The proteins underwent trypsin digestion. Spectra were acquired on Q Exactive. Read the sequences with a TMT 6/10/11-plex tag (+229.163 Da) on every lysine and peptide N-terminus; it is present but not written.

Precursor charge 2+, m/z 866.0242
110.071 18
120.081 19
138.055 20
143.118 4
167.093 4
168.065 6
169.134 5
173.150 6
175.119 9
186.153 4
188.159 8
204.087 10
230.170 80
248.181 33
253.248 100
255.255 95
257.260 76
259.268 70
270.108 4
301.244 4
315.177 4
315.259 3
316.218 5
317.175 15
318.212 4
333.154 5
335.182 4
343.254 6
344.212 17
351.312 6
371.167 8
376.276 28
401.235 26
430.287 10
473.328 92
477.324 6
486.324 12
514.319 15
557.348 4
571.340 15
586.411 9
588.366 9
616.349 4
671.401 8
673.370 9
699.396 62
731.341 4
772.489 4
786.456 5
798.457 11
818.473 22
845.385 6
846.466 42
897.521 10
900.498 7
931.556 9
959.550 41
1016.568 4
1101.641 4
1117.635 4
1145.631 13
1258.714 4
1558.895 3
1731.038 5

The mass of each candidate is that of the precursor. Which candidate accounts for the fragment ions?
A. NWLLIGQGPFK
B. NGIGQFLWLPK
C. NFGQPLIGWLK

NGIGQFLWLPK, listed as B.

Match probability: 0.99
Marked peaks: 120.08 imm F, 230.17 tag ion, 316.22 a(1), 333.15 internal-GQF, 344.21 b(1), 376.28 y(1), 401.24 b(2), 473.33 y(2), 486.32 a(3), 514.32 b(3), 571.34 b(4), 586.41 y(3), 671.40 a(5), 699.40 b(5), 772.49 y(4), 818.47 a(6), 846.47 b(6), 931.56 a(7), 959.55 b(7), 1117.64 a(8), 1145.63 b(8), 1258.71 b(9), 1731.04 parent